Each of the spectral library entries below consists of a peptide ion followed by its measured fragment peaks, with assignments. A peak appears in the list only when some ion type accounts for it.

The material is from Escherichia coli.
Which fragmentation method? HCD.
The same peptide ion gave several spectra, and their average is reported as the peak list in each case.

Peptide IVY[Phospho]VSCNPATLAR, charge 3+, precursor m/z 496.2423
175.119 : 16.54 y1; 185.165 : 66.86 a2; 213.160 : 56.46 b2; 229.129 : 1.57 y2-NH3; 246.156 : 5.18 y2
314.692 : 3.57 y6(2+); 359.239 : 3.52 y3; 460.287 : 9.00 y4; 531.324 : 3.84 y5; 628.377 : 43.20 y6
742.419 : 19.15 y7; 845.427 : 22.21 y8; 915.442 : 2.49 y9-NH3; 932.461 : 100.00 y9; 1031.529 : 43.88 y10
Probability: 95%